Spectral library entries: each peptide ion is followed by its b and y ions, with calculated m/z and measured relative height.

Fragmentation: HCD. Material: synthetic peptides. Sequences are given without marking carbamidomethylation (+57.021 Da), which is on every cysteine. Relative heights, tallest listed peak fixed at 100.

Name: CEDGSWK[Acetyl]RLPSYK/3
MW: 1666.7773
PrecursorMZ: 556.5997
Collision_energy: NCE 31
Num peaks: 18
147.113 12 y1
290.081 11 b2
310.176 8 y2
382.227 4 y6²⁺
397.208 3 y3
405.107 5 b3
467.279 6 y7²⁺
494.261 18 y4
531.227 5 b8²⁺
560.319 14 y8²⁺
603.835 11 y9²⁺
607.345 2 y5
632.346 44 y10²⁺
689.859 100 y11²⁺
754.381 27 y12²⁺
763.446 5 y6
933.552 4 y7
1119.631 2 y8

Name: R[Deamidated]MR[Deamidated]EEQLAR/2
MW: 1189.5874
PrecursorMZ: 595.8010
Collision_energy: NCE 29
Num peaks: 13
175.119 13 y1
246.156 22 y2
289.133 9 b2
359.240 16 y3
446.218 3 b3
451.738 8 y7²⁺
487.299 23 y4
508.745 20 b8²⁺
517.258 11 y8²⁺
616.341 42 y5
745.384 100 y6
902.469 21 y7
1016.483 10 b8

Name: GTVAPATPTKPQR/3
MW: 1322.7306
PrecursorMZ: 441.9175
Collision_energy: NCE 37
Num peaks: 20
159.076 11 b2
175.119 15 y1
200.619 2 y3²⁺
258.145 8 b3
264.666 2 y4²⁺
303.178 2 y2
315.190 1 y5²⁺
329.182 1 b4
363.716 28 y6²⁺
400.230 39 y3
414.240 18 y7²⁺
449.759 3 y8²⁺
498.285 14 y9²⁺
528.325 12 y4
533.804 4 y10²⁺
629.373 17 y5
726.426 100 y6
827.473 18 y7
898.510 19 y8
995.563 5 y9

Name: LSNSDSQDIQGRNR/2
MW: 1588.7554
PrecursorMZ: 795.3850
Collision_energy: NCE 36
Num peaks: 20
175.119 16 y1
201.123 7 b2
289.162 10 y2
315.166 2 b3
429.731 2 y7²⁺
493.760 4 y8²⁺
502.284 6 y4
517.225 5 b5
537.276 100 y9²⁺
594.789 2 y10²⁺
630.343 2 y5
638.305 8 y11²⁺
695.327 9 y12²⁺
732.316 2 b7
738.843 11 y13²⁺
743.427 25 y6
847.343 8 b8
858.454 4 y7
1301.608 2 b12
1415.651 2 b13

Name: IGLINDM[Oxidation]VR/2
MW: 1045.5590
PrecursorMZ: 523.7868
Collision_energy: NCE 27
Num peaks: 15
171.113 22 b2
175.119 7 y1
274.187 4 y2
284.197 61 b3
382.192 12 y6²⁺
397.281 6 b4
421.223 8 y3
438.734 17 y7²⁺
467.245 6 y8²⁺
511.324 1 b5
536.250 16 y4
650.293 100 y5
763.377 56 y6
876.461 11 y7
933.482 43 y8